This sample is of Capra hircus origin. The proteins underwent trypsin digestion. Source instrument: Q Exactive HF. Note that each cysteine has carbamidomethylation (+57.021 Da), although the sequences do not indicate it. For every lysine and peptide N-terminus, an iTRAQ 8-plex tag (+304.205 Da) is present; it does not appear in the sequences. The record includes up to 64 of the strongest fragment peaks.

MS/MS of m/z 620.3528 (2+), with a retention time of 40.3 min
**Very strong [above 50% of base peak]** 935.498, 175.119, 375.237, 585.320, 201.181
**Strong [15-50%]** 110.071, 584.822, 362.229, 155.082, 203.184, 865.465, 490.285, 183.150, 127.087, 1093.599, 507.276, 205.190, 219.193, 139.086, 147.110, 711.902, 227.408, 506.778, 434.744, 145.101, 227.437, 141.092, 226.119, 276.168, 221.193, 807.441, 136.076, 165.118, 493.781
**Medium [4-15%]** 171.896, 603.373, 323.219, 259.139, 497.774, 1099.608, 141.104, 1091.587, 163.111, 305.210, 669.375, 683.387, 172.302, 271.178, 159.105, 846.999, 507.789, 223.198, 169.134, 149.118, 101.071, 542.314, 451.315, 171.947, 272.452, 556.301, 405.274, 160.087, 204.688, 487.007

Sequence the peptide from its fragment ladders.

Charge 2+ and m/z 620.3528 put the neutral mass of the precursor at 1238.691 Da.

y ladder (C-terminus first), start = water + proton (19.018):
y1 175.119: +156.101 = R
y2 276.168: +101.049 = T
y3 375.237: +99.069 = V
y 807.441: +432.204 = a gap, not read here
Whole peptide (MH+) minus the last y ion: 432.26 = a gap, perhaps Q, or A + G, after taking off the terminal +304.21

b series from the N-terminal end, starting value H+ (1.007):
b1 362.229: +361.222 = G with the terminal +304.21
b 490.285: +128.056 = a gap, perhaps Q, or A + G
b 603.373: +113.088 = L/I
b 865.465: +262.092 = a gap, perhaps D + F, or M + M
From the last b ion to the whole peptide (MH+, less water): 356.22 = a gap, not read here

Joining the ladders at b 362.229 and y 807.441: 71.04 = A
Joining the ladders at b 490.285 and y 807.441: 57.02 = G

Putting the steps together: GAGL(262.092 Da)VTR. This is not a full sequence. L is written for L/I.

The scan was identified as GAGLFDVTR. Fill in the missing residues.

FD accounts for the 262.092 gap (calc. 262.095).
Peptide mass: 1238.693 Da (calculated).

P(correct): 0.99
Fragment assignments:
- 175.119: y1
- 375.237: y3
- 362.229: b1
- 865.465: b6
- 490.285: b3
- 276.168: y2
- 807.441: y7
- 603.373: b4
- 259.139: y2-NH3
- 305.210: cleaved tag
- 405.274: a2